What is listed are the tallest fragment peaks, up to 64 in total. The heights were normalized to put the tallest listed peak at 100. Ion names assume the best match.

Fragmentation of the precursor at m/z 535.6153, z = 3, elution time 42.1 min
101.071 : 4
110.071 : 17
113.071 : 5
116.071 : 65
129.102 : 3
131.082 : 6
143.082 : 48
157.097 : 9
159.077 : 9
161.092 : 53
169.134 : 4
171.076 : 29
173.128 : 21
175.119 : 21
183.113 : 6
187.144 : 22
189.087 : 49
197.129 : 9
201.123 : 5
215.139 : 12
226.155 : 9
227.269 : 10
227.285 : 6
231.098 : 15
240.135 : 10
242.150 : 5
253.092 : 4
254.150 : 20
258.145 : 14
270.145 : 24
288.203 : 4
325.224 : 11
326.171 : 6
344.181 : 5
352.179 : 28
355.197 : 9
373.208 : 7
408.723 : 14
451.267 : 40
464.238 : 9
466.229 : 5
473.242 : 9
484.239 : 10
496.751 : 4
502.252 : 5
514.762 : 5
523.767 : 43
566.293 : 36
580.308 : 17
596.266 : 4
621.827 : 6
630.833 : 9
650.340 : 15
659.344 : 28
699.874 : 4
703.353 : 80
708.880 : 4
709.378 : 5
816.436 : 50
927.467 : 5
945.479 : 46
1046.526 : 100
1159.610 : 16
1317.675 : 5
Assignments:
* 1046.526 = y(8)
* 703.353 = y(5)
* 161.092 = a(2)
* 816.436 = y(6)
* 189.087 = b(2)
* 945.479 = y(7)
* 523.767 = y(8)^2+
* 451.267 = y(3)
* 566.293 = y(4)
* 171.076 = b(2)-H2O
* 659.344 = y(11)^2+
* 352.179 = y(5)^2+
* 270.145 = b(3)-H2O
* 187.144 = internal-TI-CO
* 173.128 = internal-TV-CO
* 175.119 = y(1)
* 110.071 = imm H
* 580.308 = y(9)^2+
* 1159.610 = y(9)
* 650.340 = y(11)-H2O^2+
* 231.098 = internal-TE
* 408.723 = y(6)^2+
* 258.145 = internal-TVG
* 215.139 = internal-TI
* 240.135 = internal-TVG-H2O
* 197.129 = internal-TI-H2O
* 159.077 = internal-GT
* 630.833 = y(10)^2+
* 157.097 = internal-VG
* 473.242 = y(7)^2+
* 464.238 = y(7)-H2O^2+
* 373.208 = internal-GTIT
* 621.827 = y(10)-H2O^2+
* 183.113 = internal-TV-H2O
* 326.171 = internal-ITE-H2O
* 131.082 = internal-GT-CO
* 1317.675 = y(11)
* 344.181 = internal-ITE
* 709.378 = y(12)^2+ M+1
* 514.762 = y(8)-H2O^2+
* 201.123 = internal-TV
* 927.467 = y(7)-H2O
* 699.874 = y(12)-H2O^2+
* 253.092 = internal-HD
* 288.203 = y(2)
* 708.880 = y(12)^2+
* 129.102 = internal-VG-CO
Top candidate: STVGTITEIHDYLR
Confidence: almost certain
Chemical formula: C70H113N19O24; Explained intensity: 81%; Bonds covered: 12 of 13; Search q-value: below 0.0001; Neutral mass: 1603.824 Da

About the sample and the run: Proteins were proteolysed with trypsin. Fragmentation method: HCD.